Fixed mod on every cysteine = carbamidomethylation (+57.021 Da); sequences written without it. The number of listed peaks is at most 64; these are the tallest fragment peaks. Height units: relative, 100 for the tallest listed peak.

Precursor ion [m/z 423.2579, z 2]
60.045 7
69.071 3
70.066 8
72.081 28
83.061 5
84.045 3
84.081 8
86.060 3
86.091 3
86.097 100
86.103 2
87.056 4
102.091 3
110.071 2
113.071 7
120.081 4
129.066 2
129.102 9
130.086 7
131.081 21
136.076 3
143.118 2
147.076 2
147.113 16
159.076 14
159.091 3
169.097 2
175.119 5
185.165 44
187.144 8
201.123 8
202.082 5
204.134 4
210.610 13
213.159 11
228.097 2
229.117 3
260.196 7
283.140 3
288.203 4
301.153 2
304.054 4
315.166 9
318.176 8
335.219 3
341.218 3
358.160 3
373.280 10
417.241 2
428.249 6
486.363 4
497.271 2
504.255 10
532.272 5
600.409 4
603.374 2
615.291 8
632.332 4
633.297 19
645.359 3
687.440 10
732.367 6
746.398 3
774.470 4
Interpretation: ASSNILIK
Estimated probability: 99%
Other possibilities: n/a
Precursor error: -0.7 ppm | Matched intensity: 47% | Cleavages seen: 7 of 7 | From protein: Eukaryotic initiation factor-3 subunit 10, putative (TGME49_201680, S8GP08) | Protein positions: 679-686 | Observed mass: 844.501 Da
Assigned peaks:
- 147.11: y1
- 260.20: y2
- 373.28: y3
- 486.36: y4
- 600.41: y5
- 687.44: y6
- 774.47: y7
- 159.08: b2
- 129.10: y1-H2O
- 130.09: y1-NH3
- 335.22: y6-H2O++
- 228.10: b3-H2O
- 131.08: a2
- 315.17: internal SNI
- 341.22: internal NIL
- 428.25: internal SNIL
- 60.05: imm. S
- 84.08: imm. K-NH3
- 86.10: imm. L/I
- 87.06: imm. N
Further peaks fit a co-eluting peptide: IVEWNGK/2 at m/z 423.23, with y2 204.13, b2 213.16, y3 318.18, y4 504.26, y5 633.30, y6 732.37

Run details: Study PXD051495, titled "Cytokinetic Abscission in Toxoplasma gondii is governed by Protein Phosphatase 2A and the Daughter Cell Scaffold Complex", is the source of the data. The sample was taken from Toxoplasma gondii. Digestion was done with trypsin. What were the spectra measured on? Q Exactive HF.